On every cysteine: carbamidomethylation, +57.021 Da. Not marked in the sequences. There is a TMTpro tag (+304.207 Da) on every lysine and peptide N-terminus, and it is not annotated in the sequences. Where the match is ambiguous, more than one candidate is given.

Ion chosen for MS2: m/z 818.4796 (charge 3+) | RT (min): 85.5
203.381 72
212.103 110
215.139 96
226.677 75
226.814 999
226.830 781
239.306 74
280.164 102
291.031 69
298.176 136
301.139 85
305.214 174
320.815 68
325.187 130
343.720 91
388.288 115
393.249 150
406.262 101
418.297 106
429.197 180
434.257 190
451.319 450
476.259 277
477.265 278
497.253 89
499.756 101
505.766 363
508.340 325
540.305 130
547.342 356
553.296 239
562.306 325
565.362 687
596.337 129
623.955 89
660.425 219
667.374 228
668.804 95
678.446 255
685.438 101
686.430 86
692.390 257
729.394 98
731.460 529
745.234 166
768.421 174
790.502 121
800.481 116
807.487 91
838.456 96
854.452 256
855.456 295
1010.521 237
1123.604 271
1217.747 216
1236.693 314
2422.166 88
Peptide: QYATQNIIPVTLELGGK - confident, 99%
PTMs: only the fixed ones | Mass error: -0.7 ppm | Matched intensity: 33% | Cleavages seen: 11 of 16 | Specificity: one end was not made by the enzyme | Residues the ladder does not order: Q1-Y2, Q5-N6, P9-L12
Marked peaks:
m/z 565.362: y3
m/z 451.319: y1
m/z 508.340: y2
m/z 1236.693: b8
m/z 1123.604: b7
m/z 678.446: y4
m/z 1010.521: b6
m/z 667.374: b3
m/z 1217.747: y9
m/z 305.214: whole tag
m/z 768.421: b4
m/z 298.176: int PVT
m/z 540.305: int PVTLE
m/z 596.337: b2
m/z 280.164: int PVT-H2O
m/z 807.487: y5

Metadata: Protein cleavage by trypsin. Spectra were acquired on Orbitrap Fusion Lumos.